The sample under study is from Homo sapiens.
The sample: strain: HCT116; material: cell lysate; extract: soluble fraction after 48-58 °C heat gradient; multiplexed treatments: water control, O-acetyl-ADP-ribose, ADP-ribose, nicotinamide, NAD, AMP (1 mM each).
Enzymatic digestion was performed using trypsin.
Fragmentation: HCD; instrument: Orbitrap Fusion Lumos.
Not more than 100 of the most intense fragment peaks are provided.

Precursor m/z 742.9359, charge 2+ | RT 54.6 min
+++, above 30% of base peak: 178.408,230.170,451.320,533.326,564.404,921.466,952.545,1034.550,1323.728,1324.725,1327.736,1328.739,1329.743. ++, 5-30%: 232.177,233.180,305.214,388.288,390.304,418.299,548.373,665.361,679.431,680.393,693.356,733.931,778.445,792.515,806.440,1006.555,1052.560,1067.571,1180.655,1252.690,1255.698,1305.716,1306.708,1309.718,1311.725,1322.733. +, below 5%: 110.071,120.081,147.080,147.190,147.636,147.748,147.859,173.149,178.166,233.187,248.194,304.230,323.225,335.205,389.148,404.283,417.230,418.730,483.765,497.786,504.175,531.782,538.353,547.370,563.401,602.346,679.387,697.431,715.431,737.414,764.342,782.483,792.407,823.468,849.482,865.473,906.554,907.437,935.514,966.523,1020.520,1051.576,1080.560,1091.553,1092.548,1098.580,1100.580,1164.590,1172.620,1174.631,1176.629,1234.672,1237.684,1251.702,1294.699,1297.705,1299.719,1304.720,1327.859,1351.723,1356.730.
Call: (tmtpro)-LDC(cam)LDLK(tmtpro) (0.98)
Calculated monoisotopic mass: 1483.8565 Da; Error: +0.5 ppm; Share of listed intensity explained: 42%; Backbone bonds with an ion: 6 of 6; Source protein: Protein phosphatase 1 regulatory subunit 37 (PPP1R37, O75864); Position in protein: 109-115; Protein's organism: Homo sapiens; Residues whose order the peaks leave open: none
Assignments:
- 305.214: tag ion
- 389.148: internal DC(cam)L
- 390.304: a1+
- 418.299: b1+
- 451.320: y1+
- 504.175: internal DC(cam)LD
- 533.326: b2+
- 564.404: y2+
- 665.361: a3+
- 679.431: y3+
- 693.356: b3+
- 733.931: precursor-H2O++
- 778.445: a4+
- 792.515: y4+
- 806.440: b4+
- 921.466: b5+
- 935.514: y5-NH3+
- 952.545: y5+
- 1006.555: a6+
- 1034.550: b6+
- 1067.571: y6+